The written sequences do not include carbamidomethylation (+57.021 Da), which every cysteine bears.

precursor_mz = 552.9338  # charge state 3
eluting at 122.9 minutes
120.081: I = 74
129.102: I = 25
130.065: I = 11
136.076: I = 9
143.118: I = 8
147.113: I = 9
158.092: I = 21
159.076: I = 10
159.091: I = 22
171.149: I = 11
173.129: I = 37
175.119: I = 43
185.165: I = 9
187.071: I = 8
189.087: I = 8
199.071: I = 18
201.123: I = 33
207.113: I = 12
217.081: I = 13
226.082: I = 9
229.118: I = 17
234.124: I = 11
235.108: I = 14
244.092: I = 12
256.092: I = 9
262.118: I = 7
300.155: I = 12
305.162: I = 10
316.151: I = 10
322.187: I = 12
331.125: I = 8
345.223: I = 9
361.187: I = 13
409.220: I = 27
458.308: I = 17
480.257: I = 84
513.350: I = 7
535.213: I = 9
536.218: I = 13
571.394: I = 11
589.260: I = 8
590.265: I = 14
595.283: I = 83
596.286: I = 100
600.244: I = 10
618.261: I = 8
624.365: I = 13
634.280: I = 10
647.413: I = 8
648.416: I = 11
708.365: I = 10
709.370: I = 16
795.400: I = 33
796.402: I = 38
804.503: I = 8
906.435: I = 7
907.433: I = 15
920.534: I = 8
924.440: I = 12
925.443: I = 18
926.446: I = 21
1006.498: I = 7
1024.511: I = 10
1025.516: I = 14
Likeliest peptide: GSENFVVESLDASFR 99%
Chemical formula: C72H109N19O26 | Theoretical neutral mass: 1655.7791 Da | Precursor error: +0.3 ppm | Share of listed intensity explained: 41% | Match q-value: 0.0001 | Order taken from the database: G1-F5
Marked peaks: 120.081 is imm. F, 158.092 is y1-NH3+, 175.119 is y1+, 256.092 is b3-H2O+, 300.155 is int. LDA, 305.162 is y2-NH3+, 316.151 is int. VES, 322.187 is y2+, 331.125 is int. SEN, 361.187 is int. NFV, 409.220 is y3+, 480.257 is y4+, 535.213 is b5+, 595.283 is y5+, 634.280 is b6+, 708.365 is y6+, 795.400 is y7+, 906.435 is y8-H2O+, 924.440 is y8+

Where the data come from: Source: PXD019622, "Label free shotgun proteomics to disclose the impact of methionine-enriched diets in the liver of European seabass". Taxonomy: Dicentrarchus labrax. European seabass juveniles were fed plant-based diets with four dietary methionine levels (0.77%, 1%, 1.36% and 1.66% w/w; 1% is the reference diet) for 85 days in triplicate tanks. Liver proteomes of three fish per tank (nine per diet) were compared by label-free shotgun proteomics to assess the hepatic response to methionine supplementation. The sample: material: liver; time: 85 days of feeding. The proteins underwent trypsin digestion. What were the spectra measured on? Q Exactive.